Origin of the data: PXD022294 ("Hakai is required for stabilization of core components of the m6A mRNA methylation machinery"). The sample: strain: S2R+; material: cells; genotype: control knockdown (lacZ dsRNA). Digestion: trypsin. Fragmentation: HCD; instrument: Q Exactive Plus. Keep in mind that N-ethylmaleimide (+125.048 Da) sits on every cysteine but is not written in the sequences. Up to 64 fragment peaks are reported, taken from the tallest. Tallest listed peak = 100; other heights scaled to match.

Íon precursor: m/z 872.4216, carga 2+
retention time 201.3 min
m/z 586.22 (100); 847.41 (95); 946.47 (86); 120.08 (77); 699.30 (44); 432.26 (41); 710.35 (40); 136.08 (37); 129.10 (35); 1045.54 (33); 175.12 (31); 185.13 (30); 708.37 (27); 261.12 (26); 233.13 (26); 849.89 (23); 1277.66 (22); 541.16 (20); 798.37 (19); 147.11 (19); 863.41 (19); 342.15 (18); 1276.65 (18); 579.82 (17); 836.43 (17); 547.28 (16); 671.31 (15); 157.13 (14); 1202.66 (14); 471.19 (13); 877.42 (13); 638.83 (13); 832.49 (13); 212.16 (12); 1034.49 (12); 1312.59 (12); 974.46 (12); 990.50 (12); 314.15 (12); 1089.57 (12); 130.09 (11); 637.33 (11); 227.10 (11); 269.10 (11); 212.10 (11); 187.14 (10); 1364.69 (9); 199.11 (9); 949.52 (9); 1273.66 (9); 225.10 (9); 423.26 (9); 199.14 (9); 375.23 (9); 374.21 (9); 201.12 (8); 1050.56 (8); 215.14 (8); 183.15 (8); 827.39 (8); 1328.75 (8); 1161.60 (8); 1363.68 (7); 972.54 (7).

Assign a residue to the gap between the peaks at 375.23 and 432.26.
The gap equals 57.03 and corresponds to glycine (G), which has a residue mass of 57.02.

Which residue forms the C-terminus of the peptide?
Residue: arginine (R).

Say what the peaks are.
175.12 [y1+] | 375.23 [y3+] | 432.26 [y4+] | 547.28 [y5+] | 710.35 [y6+] | 847.41 [y7+] | 946.47 [y8+] | 1045.54 [y9+] | 579.82 [y10++] | 1273.66 [y11+] | 637.33 [y11++] | 342.15 [b2+] | 471.19 [b3+] | 586.22 [b4+] | 699.30 [b5+] | 798.37 [b6+] | 1034.49 [b8+] | 1312.59 [b10+] | 314.15 [a2+] | 671.31 [a5+] | 863.41 [prec-H2O++] | 199.14 [internal-VV] | 201.12 [internal-TV] | 136.08 [imm(Y)]

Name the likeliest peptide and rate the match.
CLEDLVVHYDGTVR
Estimated probability: 0.99
Probable co-eluting peptide: KDGSPNIDFFQSPETLQGFESIR (3+), giving 708.37 [y6+] | 827.39 [b8+] | 836.43 [y7+] | 949.52 [y8+] | 974.46 [b9+] | 1050.56 [y9+] | 1276.65 [y11+] | 1363.68 [y12+]